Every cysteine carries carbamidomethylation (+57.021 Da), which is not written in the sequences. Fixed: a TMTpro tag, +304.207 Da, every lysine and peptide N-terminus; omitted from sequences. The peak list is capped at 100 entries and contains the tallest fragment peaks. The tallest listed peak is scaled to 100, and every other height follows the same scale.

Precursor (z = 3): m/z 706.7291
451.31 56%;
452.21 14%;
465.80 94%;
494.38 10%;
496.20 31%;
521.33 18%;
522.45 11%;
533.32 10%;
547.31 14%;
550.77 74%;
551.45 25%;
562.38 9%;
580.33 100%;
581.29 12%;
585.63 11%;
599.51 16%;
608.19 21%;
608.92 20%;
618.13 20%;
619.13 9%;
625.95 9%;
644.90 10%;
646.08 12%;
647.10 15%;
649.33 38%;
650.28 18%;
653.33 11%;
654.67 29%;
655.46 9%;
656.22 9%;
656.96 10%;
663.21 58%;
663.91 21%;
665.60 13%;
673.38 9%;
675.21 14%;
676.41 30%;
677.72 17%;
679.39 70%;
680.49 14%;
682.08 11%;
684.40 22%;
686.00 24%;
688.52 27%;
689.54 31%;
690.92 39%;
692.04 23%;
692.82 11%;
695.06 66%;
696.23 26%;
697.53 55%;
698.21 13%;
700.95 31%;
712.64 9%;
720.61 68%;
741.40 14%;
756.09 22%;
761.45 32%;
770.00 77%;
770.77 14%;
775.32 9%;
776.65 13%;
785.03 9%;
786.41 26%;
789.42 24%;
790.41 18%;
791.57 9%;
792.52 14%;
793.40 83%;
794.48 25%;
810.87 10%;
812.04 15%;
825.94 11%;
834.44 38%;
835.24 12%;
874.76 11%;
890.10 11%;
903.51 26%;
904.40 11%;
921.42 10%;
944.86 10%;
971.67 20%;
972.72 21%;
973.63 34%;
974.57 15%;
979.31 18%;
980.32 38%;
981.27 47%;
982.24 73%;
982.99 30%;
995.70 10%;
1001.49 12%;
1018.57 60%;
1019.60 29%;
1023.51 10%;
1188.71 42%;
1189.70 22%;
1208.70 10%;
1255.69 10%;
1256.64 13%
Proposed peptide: IEEINN(deam)GLHNVEK
Confidence in the match: 98%
Chemical formula: C80[13C]14H154N20[15N]4O30; Mass error: +1.9 ppm; Matched intensity: 44%; Backbone bonds with an ion: 10 of 12; Protein match: Nesprin-2 (SYNE2, Q8WXH0); Protein positions: 3692-3704; Species: Homo sapiens; Observed mass: 2117.165 Da
Peak labels: 451.31 is y1 +K, 580.33 is y2 +E, 679.39 is y3 +V, 793.40 is y4 +N, 465.80 is y5^2 +H, 550.77 is y7^2 +GL, 665.60 is y9^2 +NN(deam), 786.41 is y11^2 +EI, 547.31 is b2 +IE, 676.41 is b3 +E, 789.42 is b4 +I, 903.51 is b5 +N, 1018.57 is b6 +N(deam), 1188.71 is b8 +GL, 663.21 is b9^2 +H, 720.61 is b10^2 +N, 770.00 is b11^2 +V, 834.44 is b12^2 +E, 562.38 is y2-H2O, 700.95 is parent-H2O^3, 452.21 is y1 iso1, 581.29 is y2 iso1, 680.49 is y3 iso1, 794.48 is y4 iso1, 904.40 is b5 iso1, 1019.60 is b6 iso1, 1189.70 is b8 iso1

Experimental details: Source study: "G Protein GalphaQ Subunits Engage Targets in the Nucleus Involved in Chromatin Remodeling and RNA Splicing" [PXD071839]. In terms of species, the sample is from Homo sapiens. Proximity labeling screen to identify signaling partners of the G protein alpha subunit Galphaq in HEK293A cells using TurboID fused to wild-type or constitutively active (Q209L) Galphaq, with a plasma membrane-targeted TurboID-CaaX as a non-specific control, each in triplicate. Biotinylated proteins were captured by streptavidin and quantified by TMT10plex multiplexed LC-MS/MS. Recorded for this sample: strain: HEK293A; material: cells; extract: streptavidin pulldown of biotinylated proteins; multiplexed conditions: Galphaq(Q209L)-TurboID, Galphaq(wild type)-TurboID, TurboID-CaaX control. The protein sample was treated with trypsin for digestion. MS instrument: Orbitrap Fusion | fragmentation: CID. The fragment scans are low resolution (about ±0.5 m/z).